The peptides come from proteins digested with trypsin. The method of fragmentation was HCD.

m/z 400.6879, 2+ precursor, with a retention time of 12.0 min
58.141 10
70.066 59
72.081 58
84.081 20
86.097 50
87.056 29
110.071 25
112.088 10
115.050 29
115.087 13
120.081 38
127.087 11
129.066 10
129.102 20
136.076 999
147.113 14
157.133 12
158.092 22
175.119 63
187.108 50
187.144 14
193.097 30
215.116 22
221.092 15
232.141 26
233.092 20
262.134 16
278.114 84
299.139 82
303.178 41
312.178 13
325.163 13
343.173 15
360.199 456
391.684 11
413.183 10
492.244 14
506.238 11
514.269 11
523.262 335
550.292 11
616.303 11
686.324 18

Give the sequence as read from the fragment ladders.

The precursor's neutral mass is 799.361 Da, given m/z 400.6879 and charge 2+.

y series (read from the C-terminus; start 19.018, water plus a proton):
y1 175.119: +156.101 = R
y2 232.141: +57.022 = G
y3 303.178: +71.037 = A
y4 360.199: +57.021 = G
y5 523.262: +163.063 = Y
y6 686.324: +163.062 = Y
Interval from the last y ion to the full peptide (MH+): 114.04 = tentatively N, or G + G

From the N-terminus, the b series, with one proton (1.007) as its origin:
b(n) 115.050: +114.043 = tentatively N, or G + G
b(n) 278.114: +163.064 = Y

Combined: (114.043 Da)YYGAGR. These steps give only the mass of each gap.

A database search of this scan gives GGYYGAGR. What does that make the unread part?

- GG: calculated 114.043, observed 114.043
The whole peptide comes to 799.361 Da, against 799.361 measured.

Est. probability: 0.99
What each peak is:
- 175.119: y1
- 232.141: y2
- 303.178: y3
- 360.199: y4
- 523.262: y5
- 262.134: y5++
- 686.324: y6
- 115.050: b2
- 278.114: b3
- 158.092: y1-NH3
- 215.116: y2-NH3
- 343.173: y4-NH3
- 506.238: y5-NH3
- 87.056: a2
- 391.684: precursor-H2O++
- 129.066: int(GA)
- 193.097: int(GY-CO)
- 221.092: int(GY)
- 112.088: imm. R-NH3
- 136.076: imm. Y